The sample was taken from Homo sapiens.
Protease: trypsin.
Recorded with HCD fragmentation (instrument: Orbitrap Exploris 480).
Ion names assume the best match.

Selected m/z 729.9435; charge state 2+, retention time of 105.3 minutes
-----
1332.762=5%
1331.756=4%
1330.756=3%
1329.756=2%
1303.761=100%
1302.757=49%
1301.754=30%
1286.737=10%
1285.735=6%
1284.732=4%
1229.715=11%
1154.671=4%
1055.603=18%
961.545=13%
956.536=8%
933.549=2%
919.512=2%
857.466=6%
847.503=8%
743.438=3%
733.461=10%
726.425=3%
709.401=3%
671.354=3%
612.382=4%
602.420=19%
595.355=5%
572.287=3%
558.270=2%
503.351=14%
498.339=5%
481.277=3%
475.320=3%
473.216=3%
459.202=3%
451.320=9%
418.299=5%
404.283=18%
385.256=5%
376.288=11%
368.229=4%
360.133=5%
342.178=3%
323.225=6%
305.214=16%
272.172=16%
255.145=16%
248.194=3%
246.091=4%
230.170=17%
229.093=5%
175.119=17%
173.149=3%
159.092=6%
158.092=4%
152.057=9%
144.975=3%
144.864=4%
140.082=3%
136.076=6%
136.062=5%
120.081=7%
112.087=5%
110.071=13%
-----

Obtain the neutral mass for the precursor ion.
1457.872 Da. Working: subtract the proton mass 1.00728 from the m/z, then multiply by 2.

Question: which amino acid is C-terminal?
That is arginine (R).

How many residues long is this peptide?
A total of 10 residues.

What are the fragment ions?
y1 +R	175.119
y2 +P	272.172
y3 +L	385.256
y4 +I	498.339
y5 +N	612.382
y6 +N	726.425
y7 +M	857.466
y8 +V	956.536
y9 +V	1055.603
b1 +(tmtpro)-V	404.283
b2 +V	503.351
b3 +V	602.420
b4 +M	733.461
b5 +N	847.503
b6 +N	961.545
y1-NH3	158.092
y2-NH3	255.145
y3-NH3	368.229
y5-NH3	595.355
y6-NH3	709.401
a1	376.288
a6	933.549
int NNI	342.178
int MNN	360.133
int VMNN	459.202
int MNNI	473.216
imm. R-NH3	112.087
cleaved tag	305.214

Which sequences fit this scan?
(tmtpro)-VVVMNNILPR
ID confidence: 0.99
Next best: none close

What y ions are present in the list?
y1, y2, y3, y4, y5, y6, y7, y8 and y9.

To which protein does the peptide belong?
Phosphatidylinositol 4-phosphate 5-kinase type-1 gamma (PIP5K1C, O60331), residues 235 to 244.

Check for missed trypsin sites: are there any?
Zero.

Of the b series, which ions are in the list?
b1, b2, b3, b4, b5 and b6.